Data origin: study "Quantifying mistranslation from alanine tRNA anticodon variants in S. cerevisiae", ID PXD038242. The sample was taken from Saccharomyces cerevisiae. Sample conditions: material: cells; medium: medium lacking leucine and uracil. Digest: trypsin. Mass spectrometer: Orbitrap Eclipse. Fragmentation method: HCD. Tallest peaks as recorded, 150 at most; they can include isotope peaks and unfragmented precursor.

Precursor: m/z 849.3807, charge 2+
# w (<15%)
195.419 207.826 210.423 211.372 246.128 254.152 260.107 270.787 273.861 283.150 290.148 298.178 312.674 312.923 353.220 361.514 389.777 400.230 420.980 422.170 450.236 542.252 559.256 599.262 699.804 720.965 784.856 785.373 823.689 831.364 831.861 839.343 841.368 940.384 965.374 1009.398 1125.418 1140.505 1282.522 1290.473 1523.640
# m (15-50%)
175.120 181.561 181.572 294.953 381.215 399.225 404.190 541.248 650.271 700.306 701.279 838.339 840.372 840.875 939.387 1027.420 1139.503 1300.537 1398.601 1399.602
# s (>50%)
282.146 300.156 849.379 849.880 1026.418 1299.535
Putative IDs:
* EK[Acetyl]VC[Carbamidomethyl]ISTHC[Carbamidomethyl]HNDR (prob. 0.99)
Mods: acetylation on K2, carbamidomethylation on C4 and carbamidomethylation on C9
Chemical formula: C67H108N24O24S2
Precursor mass error: +3.5 ppm
Intensity explained: 84%
Cleavages seen: 12 of 12
Peak labels: y1 +R (175.120), y2 +D (290.148), y3 +N (404.190), y4 +H (541.248), y5 +C[Carbamidomethyl] (701.279), y6 +H (838.339), y7 +T (939.387), y8 +S (1026.418), y9 +I (1139.503), y10 +C[Carbamidomethyl] (1299.535), y10++ (650.271), y11 +V (1398.601), y11++ (699.804), y12++ +K[Acetyl] (784.856), b2 +EK[Acetyl] (300.156), b3 +V (399.225), b4 +C[Carbamidomethyl] (559.256), b12 (1523.640), y8-NH3 (1009.398), b2-H2O (282.146), b3-H2O (381.215), prec-H2O++ (840.372), prec++ (849.379), internal VC[Carbamidomethyl] (260.107), b2-H2O isotope (283.150), b3 isotope (400.230), y4 isotope (542.252), y11++ isotope (700.306), y6 isotope (839.343), prec-H2O++ isotope (840.875), prec++ isotope (849.880), y7 isotope (940.384), y8 isotope (1027.420), y9 isotope (1140.505), y10 isotope (1300.537), y11 isotope (1399.602)